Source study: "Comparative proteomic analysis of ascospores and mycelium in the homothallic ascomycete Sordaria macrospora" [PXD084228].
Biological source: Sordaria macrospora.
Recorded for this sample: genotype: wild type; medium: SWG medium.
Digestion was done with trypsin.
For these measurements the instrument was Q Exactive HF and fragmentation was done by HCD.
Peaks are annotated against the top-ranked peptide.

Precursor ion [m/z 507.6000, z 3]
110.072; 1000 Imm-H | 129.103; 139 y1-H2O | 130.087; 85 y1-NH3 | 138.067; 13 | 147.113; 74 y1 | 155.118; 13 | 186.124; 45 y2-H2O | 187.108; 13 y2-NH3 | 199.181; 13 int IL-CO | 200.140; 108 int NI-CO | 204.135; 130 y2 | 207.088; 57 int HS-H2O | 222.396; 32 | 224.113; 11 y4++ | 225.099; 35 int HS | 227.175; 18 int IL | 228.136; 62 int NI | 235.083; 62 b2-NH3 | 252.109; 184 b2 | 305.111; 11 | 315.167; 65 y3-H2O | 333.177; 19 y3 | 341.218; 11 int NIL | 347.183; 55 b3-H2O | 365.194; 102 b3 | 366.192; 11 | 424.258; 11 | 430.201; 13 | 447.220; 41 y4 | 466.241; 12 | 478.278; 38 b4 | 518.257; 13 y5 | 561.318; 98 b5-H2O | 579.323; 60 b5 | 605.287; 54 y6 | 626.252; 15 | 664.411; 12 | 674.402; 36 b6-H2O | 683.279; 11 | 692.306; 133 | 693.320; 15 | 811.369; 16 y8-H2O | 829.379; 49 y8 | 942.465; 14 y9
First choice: HNILTLHSSANEGK (0.99)
PTMs: none
Precursor error: +2.5 ppm
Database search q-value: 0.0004
Protein match: Phosphoenolpyruvate carboxykinase (ATP) (SMACR_00695, A0A8S8ZZC0)
Protein positions: 264-277
Protein's organism: Sordaria macrospora
Order not fixed by the main ion series: H1-N2, H7-S8